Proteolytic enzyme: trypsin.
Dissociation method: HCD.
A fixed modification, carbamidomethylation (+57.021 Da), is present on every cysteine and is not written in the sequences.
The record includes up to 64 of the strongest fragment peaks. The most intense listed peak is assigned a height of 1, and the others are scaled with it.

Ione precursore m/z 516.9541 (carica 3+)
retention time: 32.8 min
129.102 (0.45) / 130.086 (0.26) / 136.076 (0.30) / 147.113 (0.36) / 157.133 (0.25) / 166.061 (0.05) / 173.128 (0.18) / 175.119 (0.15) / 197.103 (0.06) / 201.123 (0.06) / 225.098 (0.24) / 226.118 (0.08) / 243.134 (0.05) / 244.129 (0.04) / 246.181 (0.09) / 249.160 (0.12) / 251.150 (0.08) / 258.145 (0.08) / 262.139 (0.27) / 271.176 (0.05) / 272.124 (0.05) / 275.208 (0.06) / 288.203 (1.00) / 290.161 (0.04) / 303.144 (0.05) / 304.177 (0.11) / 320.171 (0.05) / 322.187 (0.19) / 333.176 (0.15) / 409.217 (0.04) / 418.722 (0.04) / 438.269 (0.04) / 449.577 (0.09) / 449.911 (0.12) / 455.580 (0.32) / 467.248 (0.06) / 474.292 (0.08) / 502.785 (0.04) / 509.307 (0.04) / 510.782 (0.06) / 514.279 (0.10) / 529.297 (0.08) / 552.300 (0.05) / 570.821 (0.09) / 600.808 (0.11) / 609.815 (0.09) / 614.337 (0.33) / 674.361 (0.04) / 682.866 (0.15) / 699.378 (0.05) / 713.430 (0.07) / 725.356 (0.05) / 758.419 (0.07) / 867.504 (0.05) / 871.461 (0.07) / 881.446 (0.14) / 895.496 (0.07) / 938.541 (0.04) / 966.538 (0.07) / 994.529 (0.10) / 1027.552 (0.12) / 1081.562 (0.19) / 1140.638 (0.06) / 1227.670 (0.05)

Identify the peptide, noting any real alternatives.
ALHSLGVGREPVADK
Probability: 99%
Could also be: n/a

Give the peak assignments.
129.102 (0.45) y1-H2O / 130.086 (0.26) y1-NH3 / 136.076 (0.30) unassigned / 147.113 (0.36) y1 / 157.133 (0.25) a2 / 166.061 (0.05) unassigned / 173.128 (0.18) unassigned / 175.119 (0.15) unassigned / 197.103 (0.06) unassigned / 201.123 (0.06) unassigned / 225.098 (0.24) unassigned / 226.118 (0.08) unassigned / 243.134 (0.05) unassigned / 244.129 (0.04) y2-H2O / 246.181 (0.09) unassigned / 249.160 (0.12) unassigned / 251.150 (0.08) unassigned / 258.145 (0.08) int(SLG) / 262.139 (0.27) y2 / 271.176 (0.05) unassigned / 272.124 (0.05) unassigned / 275.208 (0.06) unassigned / 288.203 (1.00) unassigned / 290.161 (0.04) unassigned / 303.144 (0.05) unassigned / 304.177 (0.11) b3-H2O / 320.171 (0.05) unassigned / 322.187 (0.19) b3 / 333.176 (0.15) y3 / 409.217 (0.04) b4 / 418.722 (0.04) unassigned / 438.269 (0.04) unassigned / 449.577 (0.09) unassigned / 449.911 (0.12) unassigned / 455.580 (0.32) y13^3 / 467.248 (0.06) unassigned / 474.292 (0.08) unassigned / 502.785 (0.04) unassigned / 509.307 (0.04) unassigned / 510.782 (0.06) b10^2 / 514.279 (0.10) y10^2 / 529.297 (0.08) y5 / 552.300 (0.05) unassigned / 570.821 (0.09) y11^2 / 600.808 (0.11) unassigned / 609.815 (0.09) unassigned / 614.337 (0.33) y12^2 / 674.361 (0.04) unassigned / 682.866 (0.15) y13^2 / 699.378 (0.05) unassigned / 713.430 (0.07) unassigned / 725.356 (0.05) unassigned / 758.419 (0.07) unassigned / 867.504 (0.05) unassigned / 871.461 (0.07) y8 / 881.446 (0.14) unassigned / 895.496 (0.07) unassigned / 938.541 (0.04) unassigned / 966.538 (0.07) unassigned / 994.529 (0.10) unassigned / 1027.552 (0.12) y10 / 1081.562 (0.19) unassigned / 1140.638 (0.06) y11 / 1227.670 (0.05) y12